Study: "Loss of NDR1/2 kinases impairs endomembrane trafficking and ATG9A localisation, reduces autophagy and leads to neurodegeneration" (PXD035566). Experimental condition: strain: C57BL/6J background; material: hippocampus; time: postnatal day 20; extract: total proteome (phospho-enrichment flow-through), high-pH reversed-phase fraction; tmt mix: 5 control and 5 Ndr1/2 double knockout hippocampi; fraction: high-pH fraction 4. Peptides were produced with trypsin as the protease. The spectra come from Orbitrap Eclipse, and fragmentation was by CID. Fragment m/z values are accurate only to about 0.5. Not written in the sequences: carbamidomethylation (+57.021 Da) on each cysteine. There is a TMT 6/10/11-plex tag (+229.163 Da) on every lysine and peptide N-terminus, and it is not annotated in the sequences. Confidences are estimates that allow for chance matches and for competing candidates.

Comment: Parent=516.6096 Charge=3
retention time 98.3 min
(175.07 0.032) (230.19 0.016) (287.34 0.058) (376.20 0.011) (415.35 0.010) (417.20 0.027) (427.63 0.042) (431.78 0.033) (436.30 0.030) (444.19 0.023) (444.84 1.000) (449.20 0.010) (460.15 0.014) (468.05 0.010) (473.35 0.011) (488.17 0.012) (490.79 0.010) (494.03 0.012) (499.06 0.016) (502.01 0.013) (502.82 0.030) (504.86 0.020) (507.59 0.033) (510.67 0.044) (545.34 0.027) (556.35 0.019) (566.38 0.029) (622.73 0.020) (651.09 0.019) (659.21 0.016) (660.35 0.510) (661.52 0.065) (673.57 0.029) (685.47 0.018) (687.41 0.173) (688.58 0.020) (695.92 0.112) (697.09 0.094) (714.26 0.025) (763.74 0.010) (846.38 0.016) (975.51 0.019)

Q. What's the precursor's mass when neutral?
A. 1546.807 Da, where the mass equals 3 times (m/z − 1.00728).

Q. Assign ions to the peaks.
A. 175.07 y1 | 417.20 y3 | 287.34 y4^2 | 444.84 y6^2 | 545.34 b2 | 660.35 b3 | 846.38 b4 | 975.51 b5 | 566.38 b6^2 | 622.73 b7^2 | 687.41 b8^2 | 510.67 p-H2O^3 | 661.52 b3 13C

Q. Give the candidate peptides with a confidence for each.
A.
- W(ox)IDWERLER - highly likely, 90%